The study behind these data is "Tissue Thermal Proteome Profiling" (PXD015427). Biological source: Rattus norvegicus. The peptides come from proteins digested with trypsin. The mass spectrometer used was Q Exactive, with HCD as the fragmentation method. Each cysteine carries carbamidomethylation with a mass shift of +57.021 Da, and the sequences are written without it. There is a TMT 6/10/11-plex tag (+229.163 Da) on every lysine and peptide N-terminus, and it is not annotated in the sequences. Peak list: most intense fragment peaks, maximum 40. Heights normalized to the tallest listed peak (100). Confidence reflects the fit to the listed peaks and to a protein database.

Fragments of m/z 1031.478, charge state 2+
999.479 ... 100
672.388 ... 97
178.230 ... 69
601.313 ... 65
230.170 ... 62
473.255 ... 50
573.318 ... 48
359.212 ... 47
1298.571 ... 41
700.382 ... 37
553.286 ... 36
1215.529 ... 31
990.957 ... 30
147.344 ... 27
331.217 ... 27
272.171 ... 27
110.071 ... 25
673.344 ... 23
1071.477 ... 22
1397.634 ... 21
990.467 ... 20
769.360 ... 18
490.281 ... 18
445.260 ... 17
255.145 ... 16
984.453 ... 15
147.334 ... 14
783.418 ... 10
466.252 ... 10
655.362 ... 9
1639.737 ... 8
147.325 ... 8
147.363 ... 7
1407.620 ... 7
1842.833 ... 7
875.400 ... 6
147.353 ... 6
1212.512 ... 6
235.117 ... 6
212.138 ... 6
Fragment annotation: 272.17 y2 +PR, 466.25 y4 +GH, 553.29 y5 +S, 769.36 y7 +SE, 984.45 y9 +NT, 1071.48 y10 +S, 1215.53 y12 +GS, 359.21 b1 +E, 473.26 b2 +N, 601.31 b3 +Q, 700.38 b4 +V, 255.15 y2-NH3, 1298.57 y13-CH4SO, 1397.63 y14-CH4SO, 1639.74 y16-CH4SO, 783.42 b5-CH4SO, 331.22 a1, 445.26 a2, 573.32 a3, 672.39 a4, 999.48 parent-CH4SO^2+, 235.12 internal HP, 110.07 H immonium, 230.17 whole tag
Proposed peptide: ENQVM[+15.9949]GSSNTSESGHPR
Conf.: 99%
PTMs: oxidation on M5
Theoretical neutral mass: 2060.9384 Da
Backbone bonds with an ion: 11 of 16
Protein: Cancer/testis antigen family 47, member B1 (Ct47b1, A0A0G2K8J5)
Location: 143-159
Taxon: Rattus norvegicus
Precursor neutral mass: 2060.941 Da
Residues the ladder does not order: G6-S7, N9-T10, S11-E12, G14-H15, P16-R17